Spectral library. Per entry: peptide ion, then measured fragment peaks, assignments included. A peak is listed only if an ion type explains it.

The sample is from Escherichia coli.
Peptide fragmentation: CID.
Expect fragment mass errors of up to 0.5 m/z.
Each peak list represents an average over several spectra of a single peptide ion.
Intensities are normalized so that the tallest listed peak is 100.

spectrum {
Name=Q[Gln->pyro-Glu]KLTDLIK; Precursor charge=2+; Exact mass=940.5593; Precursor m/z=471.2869
Product m/z	Abund	Annotation
147.00	11	y1
222.00	28	b2-H2O
240.10	29	b2
260.10	9	y2
335.10	28	b3-H2O
353.20	33	b3
354.10	5	b3 M+1
373.20	51	y3
374.30	10	y3 M+1
436.20	9	b4-H2O
454.20	22	b4
455.20	6	b4 M+1
462.40	85	precursor-H2O^2
488.20	35	y4
489.30	9	y4 M+1
551.20	14	b5-H2O
569.20	52	b5
570.30	11	b5 M+1
589.20	79	y5
590.30	20	y5 M+1
654.30	3	a6
664.20	7	b6-H2O
682.40	14	b6
683.50	6	b6 M+1
702.30	100	y6
703.40	31	y6 M+1
767.40	5	a7
795.30	25	b7
796.30	9	b7 M+1
}
Chance of being right: 0.99

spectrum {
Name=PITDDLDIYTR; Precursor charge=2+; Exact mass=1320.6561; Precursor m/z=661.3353
Product m/z	Abund	Annotation
211.10	5	b2
276.10	2	y2
312.20	3	b3
409.30	2	b4-H2O
427.30	6	b4
428.30	1	b4 M+1
439.20	14	y3
440.30	3	y3 M+1
524.20	6	b5-H2O
525.30	1	b5-H2O M+1
542.20	11	b5
543.20	2	b5 M+1
552.30	25	y4
553.30	5	y4 M+1
667.40	13	y5
668.40	4	y5 M+1
752.40	4	b7-H2O
753.40	2	b7-H2O M+1
770.40	10	b7
771.30	3	b7 M+1
780.50	20	y6
781.50	7	y6 M+1
895.50	20	y7
896.50	7	y7 M+1
1010.50	17	y8
1011.50	7	y8 M+1
1046.50	1	b9
1093.50	3	y9-H2O
1111.50	100	y9
1112.50	42	y9 M+1
1224.50	5	y10
1225.50	3	y10 M+1
}
Chance of being right: 0.99

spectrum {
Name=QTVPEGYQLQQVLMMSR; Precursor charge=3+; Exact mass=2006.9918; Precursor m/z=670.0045
Product m/z	Abund	Annotation
262.10	25	y2
329.10	20	b3
393.20	46	y3
497.00	13	y8^2
499.80	14	b9-H2O^2
508.80	12	b9^2
524.20	100	y4
525.20	18	y4 M+1
553.20	12	y9^2
572.70	11	b10^2
617.20	18	y10^2
627.80	17	b11-H2O^2
637.10	95	b11^2 or y5
686.50	93	b12^2
733.90	37	b13-H2O^2
736.30	34	y6
737.40	12	y6 M+1
742.70	96	b13^2
799.40	38	b14-H2O^2
808.30	63	b14^2
840.60	55	y14^2
864.40	38	y7
874.10	53	b15^2
890.00	25	y15^2
917.50	36	b16^2
1016.40	11	b9
}
Chance of being right: 0.99

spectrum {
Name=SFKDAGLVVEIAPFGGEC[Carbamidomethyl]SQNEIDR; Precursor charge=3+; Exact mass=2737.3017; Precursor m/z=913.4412
Product m/z	Abund	Annotation
403.30	3	y3
580.40	3	b11^2
646.40	7	y5
647.40	3	y5 M+1
719.40	6	b7
720.40	3	b7 M+1
755.10	100	y13^2
774.40	3	y6
790.70	43	y14^2
818.50	9	b8
819.50	4	b8 M+1
847.10	8	y15^2
859.70	4	b17^2
861.50	7	y7
862.50	3	y7 M+1
961.00	8	y17^2
1010.70	4	y18^2
1021.40	8	y8
1022.60	4	y8 M+1
1046.50	11	b10
1047.50	8	b10 M+1
1150.50	2	y9
1159.60	14	b11
1160.50	8	b11 M+1
1207.50	7	y10
1208.50	3	y10 M+1
1225.40	5	b23^2
1230.60	25	b12
1231.70	16	b12 M+1
1264.60	8	y11
1265.50	5	y11 M+1
1282.80	5	b24^2
1508.60	31	y13
1509.70	21	y13 M+1
1579.80	7	y14
1580.70	6	y14 M+1
}
Chance of being right: 0.99

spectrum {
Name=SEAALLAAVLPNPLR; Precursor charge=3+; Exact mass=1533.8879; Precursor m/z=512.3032
Product m/z	Abund	Annotation
298.80	11	y5^2
385.20	4	y3
413.90	26	b9^2
470.40	60	b10^2
596.30	100	y5
597.30	21	y5 M+1
656.40	7	b7
709.40	16	y6
727.50	14	b8
728.40	5	b8 M+1
826.50	35	b9
827.60	15	b9 M+1
939.60	5	b10
}
Chance of being right: 0.99